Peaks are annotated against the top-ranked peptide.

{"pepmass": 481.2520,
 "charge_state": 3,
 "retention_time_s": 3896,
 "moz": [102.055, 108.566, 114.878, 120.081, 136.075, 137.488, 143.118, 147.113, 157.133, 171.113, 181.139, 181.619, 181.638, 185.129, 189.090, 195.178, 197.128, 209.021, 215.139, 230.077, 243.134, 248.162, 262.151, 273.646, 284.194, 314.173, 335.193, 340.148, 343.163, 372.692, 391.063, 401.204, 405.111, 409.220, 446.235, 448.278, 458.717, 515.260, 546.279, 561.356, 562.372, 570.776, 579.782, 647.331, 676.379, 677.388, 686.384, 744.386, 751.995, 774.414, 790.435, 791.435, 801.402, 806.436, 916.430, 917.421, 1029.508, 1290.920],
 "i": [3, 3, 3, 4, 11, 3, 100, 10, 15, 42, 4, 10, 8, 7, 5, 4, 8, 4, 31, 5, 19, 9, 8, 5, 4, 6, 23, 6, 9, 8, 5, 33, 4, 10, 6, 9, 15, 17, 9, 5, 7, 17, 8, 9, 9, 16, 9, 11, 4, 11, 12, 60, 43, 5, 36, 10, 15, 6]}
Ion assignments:
ion	m/z
y2 +SR	262.15
y3 +F	409.22
y4 +H	546.28
y4++	273.65
y5 +T	647.33
y6 +P	744.39
y6++	372.69
y7 +G	801.40
y7++	401.20
y8 +D	916.43
y8++	458.72
y9 +I	1029.51
y9++	515.26
y10++ +E	579.78
b2 +VA	171.11
b3 +L	284.19
y10-H2O++	570.78
a2	143.12
internal AL-CO	157.13
internal AL	185.13
internal LE-CO	215.14
internal LE	243.13
internal ALE	314.17
imm(E)	102.06
imm(F)	120.08
Proposed sequence: VALEIDGPTHFSR
Confidence: 99%
Theoretical neutral mass: 1440.7361 Da | Mass error: -1.4 ppm | Backbone bonds with an ion: 10 of 12 | Stretches of unproven order: V1-A2, S12-R13

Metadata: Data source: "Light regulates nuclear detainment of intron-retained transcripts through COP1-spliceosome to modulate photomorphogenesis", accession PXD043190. Sampled organism(s): Arabidopsis thaliana. The sample: genotype: DCS1 overexpression (YFP tag); treatment: immunoprecipitation bait DCS1 (YFP tag). Digestion protease: trypsin. How were the spectra acquired? On Orbitrap Fusion, using HCD.